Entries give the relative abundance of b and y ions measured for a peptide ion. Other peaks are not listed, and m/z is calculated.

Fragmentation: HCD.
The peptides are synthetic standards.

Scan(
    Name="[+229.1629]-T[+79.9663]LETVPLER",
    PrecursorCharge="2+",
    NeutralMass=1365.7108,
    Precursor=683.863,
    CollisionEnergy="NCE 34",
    Mz=[175.119, 304.162, 411.184, 514.298, 613.367, 653.311, 714.414, 843.457, 853.427, 956.541, 1192.606],
    abundance=[100, 5, 46, 66, 26, 14, 35, 31, 17, 52, 5],
    ann=["y1", "y2", "b1", "y4", "y5", "b3", "y6", "y7", "b5", "y8", "b8"]
)

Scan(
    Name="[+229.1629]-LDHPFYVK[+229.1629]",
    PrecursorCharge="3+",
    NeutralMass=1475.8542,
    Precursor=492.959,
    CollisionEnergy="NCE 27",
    Mz=[298.174, 343.254, 346.700, 376.276, 420.234, 441.768, 458.281, 475.344, 501.766, 551.300, 595.340, 638.407, 785.476, 882.529],
    abundance=[7, 1, 6, 35, 33, 76, 24, 41, 26, 4, 100, 80, 15, 4],
    ann=["b3^2+", "b1", "b4^2+", "y1", "b5^2+", "y5^2+", "b2", "y2", "b6^2+", "b7^2+", "b3", "y3", "y4", "y5"]
)

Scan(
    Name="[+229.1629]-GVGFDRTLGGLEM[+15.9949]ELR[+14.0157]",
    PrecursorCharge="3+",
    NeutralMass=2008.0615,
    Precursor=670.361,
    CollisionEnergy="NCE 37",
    Mz=[189.135, 287.192, 302.219, 386.260, 431.243, 443.282, 481.766, 538.309, 566.819, 578.297, 590.350, 595.330, 651.872, 652.853, 705.377, 707.339, 716.393, 789.911, 854.432, 877.445, 910.974, 934.466, 1047.550],
    abundance=[58, 10, 100, 13, 27, 11, 6, 5, 5, 5, 14, 12, 20, 11, 39, 5, 49, 5, 13, 3, 3, 5, 2],
    ann=["y1", "b1", "y2", "b2", "b6^2+", "b3", "b7^2+", "b8^2+", "b9^2+", "y4", "b4", "b10^2+", "b11^2+", "y11^2+", "b5", "y5", "b12^2+", "b13^2+", "b14^2+", "y7", "b15^2+", "y8", "y9"]
)

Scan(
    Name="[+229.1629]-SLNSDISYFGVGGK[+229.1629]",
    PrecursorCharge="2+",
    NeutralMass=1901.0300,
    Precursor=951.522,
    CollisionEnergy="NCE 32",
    Mz=[317.202, 376.276, 430.286, 433.297, 490.319, 544.329, 589.387, 631.361, 636.345, 646.409, 746.388, 793.477, 859.472, 946.504, 956.540, 1043.572, 1109.568, 1156.656, 1256.636, 1271.683, 1313.657, 1358.715, 1412.726, 1469.747, 1472.758, 1526.769, 1585.842],
    abundance=[29, 28, 23, 20, 69, 23, 14, 11, 1, 49, 100, 43, 33, 27, 22, 44, 20, 40, 20, 9, 16, 11, 18, 5, 12, 4, 6],
    ann=["b1", "y1", "b2", "y2", "y3", "b3", "y4", "b4", "y10^2+", "y5", "b5", "y6", "b6", "b7", "y7", "y8", "b8", "y9", "b9", "y10", "b10", "y11", "b11", "b12", "y12", "b13", "y13"]
)

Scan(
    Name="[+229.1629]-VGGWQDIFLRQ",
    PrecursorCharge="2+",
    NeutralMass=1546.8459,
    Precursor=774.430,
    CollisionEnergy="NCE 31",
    Mz=[147.076, 303.178, 329.239, 386.260, 416.262, 443.282, 563.330, 676.414, 701.396, 757.419, 872.446, 919.500, 985.530, 1132.599, 1219.622],
    abundance=[22, 8, 63, 11, 5, 8, 9, 80, 54, 14, 100, 7, 25, 16, 35],
    ann=["y1", "y2", "b1", "b2", "y3", "b3", "y4", "y5", "b10^2+", "b5", "b6", "y7", "b7", "b8", "y10"]
)

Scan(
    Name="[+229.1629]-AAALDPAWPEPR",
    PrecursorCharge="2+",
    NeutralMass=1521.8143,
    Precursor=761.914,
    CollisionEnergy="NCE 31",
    Mz=[175.119, 272.172, 301.207, 372.244, 443.282, 498.267, 556.366, 671.393, 839.482, 852.436, 967.463, 1025.562, 1080.547, 1151.584, 1222.621, 1251.657],
    abundance=[2, 22, 7, 6, 6, 5, 6, 88, 7, 100, 2, 7, 2, 3, 4, 6],
    ann=["y1", "y2", "b1", "b2", "b3", "y4", "b4", "b5", "b7", "y7", "y8", "b8", "y9", "y10", "y11", "b10"]
)

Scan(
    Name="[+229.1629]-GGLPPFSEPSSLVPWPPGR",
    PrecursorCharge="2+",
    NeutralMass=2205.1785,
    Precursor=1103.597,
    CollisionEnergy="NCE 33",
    Mz=[175.119, 287.192, 329.193, 344.213, 426.246, 457.297, 554.350, 612.325, 709.378, 798.471, 808.446, 826.925, 875.452, 885.503, 921.531, 1008.562, 1014.546, 1095.595, 1192.647, 1198.631, 1285.663, 1321.690, 1398.747, 1408.722, 1497.815, 1555.790, 1652.843, 1749.896],
    abundance=[3, 5, 5, 20, 31, 100, 8, 2, 33, 5, 4, 1, 60, 4, 2, 2, 15, 2, 22, 2, 1, 3, 3, 4, 8, 1, 5, 15],
    ann=["y1", "b1", "y3", "b2", "y4", "b3", "b4", "y5", "y6", "b6", "y7", "y15^2+", "y16^2+", "b7", "y8", "y9", "b8", "y10", "y11", "b10", "b11", "y12", "b12", "y13", "b13", "y14", "y15", "y16"]
)

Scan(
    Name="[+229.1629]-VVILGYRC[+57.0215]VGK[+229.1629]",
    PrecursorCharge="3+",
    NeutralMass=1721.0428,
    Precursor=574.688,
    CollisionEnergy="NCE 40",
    Mz=[329.239, 376.276, 424.752, 428.307, 433.297, 506.284, 515.834, 532.366, 534.795, 541.391, 591.337, 595.849, 645.384, 647.879, 654.475, 673.894, 692.396, 697.413, 711.497, 848.497, 874.560, 1011.561, 1068.582, 1181.666, 1294.750, 1393.819],
    abundance=[69, 19, 3, 80, 100, 3, 19, 42, 8, 79, 12, 5, 2, 20, 39, 4, 56, 48, 54, 1, 12, 2, 10, 8, 5, 9],
    ann=["b1", "y1", "y5^2+", "b2", "y2", "y6^2+", "b7^2+", "y3", "y7^2+", "b3", "y8^2+", "b8^2+", "b9^2+", "y9^2+", "b4", "b10^2+", "y4", "y10^2+", "b5", "y5", "b6", "y6", "y7", "y8", "y9", "y10"]
)

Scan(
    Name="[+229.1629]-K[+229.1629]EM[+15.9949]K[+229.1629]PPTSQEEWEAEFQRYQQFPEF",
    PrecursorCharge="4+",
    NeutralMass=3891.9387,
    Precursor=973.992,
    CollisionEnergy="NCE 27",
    Mz=[166.086, 295.129, 392.182, 539.250, 610.886, 620.688, 663.703, 667.309, 725.729, 768.743, 792.422, 835.436, 884.459, 927.145, 930.529, 979.179, 995.050, 1033.534, 1076.220, 1114.532, 1118.906, 1167.929, 1188.130, 1243.294, 1252.651, 1389.659],
    abundance=[4, 3, 96, 20, 4, 1, 8, 3, 7, 19, 11, 16, 3, 4, 3, 5, 7, 9, 20, 4, 69, 100, 1, 3, 3, 1],
    ann=["y1", "y2", "y3", "y4", "b4^2+", "b10^3+", "b11^3+", "y5", "b12^3+", "b13^3+", "b14^3+", "b15^3+", "b16^3+", "b17^3+", "b10^2+", "b18^3+", "b11^2+", "b19^3+", "b20^3+", "y8", "b21^3+", "b22^3+", "b14^2+", "b24^3+", "b15^2+", "y10"]
)

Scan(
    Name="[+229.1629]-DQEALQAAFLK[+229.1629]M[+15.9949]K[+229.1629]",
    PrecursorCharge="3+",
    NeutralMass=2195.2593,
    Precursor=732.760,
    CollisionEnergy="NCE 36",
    Mz=[345.197, 376.276, 440.788, 473.256, 497.330, 523.311, 570.864, 602.298, 606.383, 641.901, 673.335, 762.473, 786.419, 797.991, 837.485, 880.569, 911.003, 914.478, 985.515, 993.653, 1056.552, 1140.722, 1203.621, 1282.796, 1316.705, 1820.998],
    abundance=[74, 52, 7, 26, 4, 15, 11, 63, 7, 5, 100, 3, 67, 5, 25, 16, 18, 47, 38, 9, 42, 6, 17, 5, 12, 6],
    ann=["b1", "y1", "y3^2+", "b2", "y4^2+", "y2", "y5^2+", "b3", "y6^2+", "y7^2+", "b4", "y9^2+", "b5", "y10^2+", "b11^2+", "y3", "b12^2+", "b6", "b7", "y4", "b8", "y5", "b9", "y7", "b10", "b12"]
)

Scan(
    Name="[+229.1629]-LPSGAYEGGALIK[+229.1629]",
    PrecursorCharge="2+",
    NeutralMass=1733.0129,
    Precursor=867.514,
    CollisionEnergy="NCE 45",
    Mz=[343.254, 376.276, 440.307, 489.360, 527.339, 584.361, 602.444, 655.398, 673.481, 730.502, 787.524, 818.461, 916.567, 947.504, 1004.525, 1061.547, 1079.630, 1132.584, 1207.688, 1294.720, 1391.773],
    abundance=[100, 88, 5, 37, 9, 17, 19, 24, 6, 6, 15, 9, 5, 5, 4, 8, 3, 5, 1, 1, 2],
    ann=["b1", "y1", "b2", "y2", "b3", "b4", "y3", "b5", "y4", "y5", "y6", "b6", "y7", "b7", "b8", "b9", "y8", "b10", "y10", "y11", "y12"]
)

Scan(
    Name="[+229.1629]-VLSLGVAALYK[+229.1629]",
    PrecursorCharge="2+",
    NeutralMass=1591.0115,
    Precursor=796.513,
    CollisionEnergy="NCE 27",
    Mz=[329.239, 376.276, 442.323, 529.355, 539.339, 642.439, 652.423, 699.460, 723.460, 794.497, 798.529, 869.566, 893.566, 940.603, 950.587, 1053.687, 1063.671, 1150.703, 1216.750, 1263.787],
    abundance=[77, 58, 77, 54, 61, 78, 30, 32, 56, 100, 91, 44, 18, 38, 86, 33, 27, 50, 19, 45],
    ann=["b1", "y1", "b2", "b3", "y2", "b4", "y3", "b5", "y4", "y5", "b6", "b7", "y6", "b8", "y7", "b9", "y8", "y9", "b10", "y10"]
)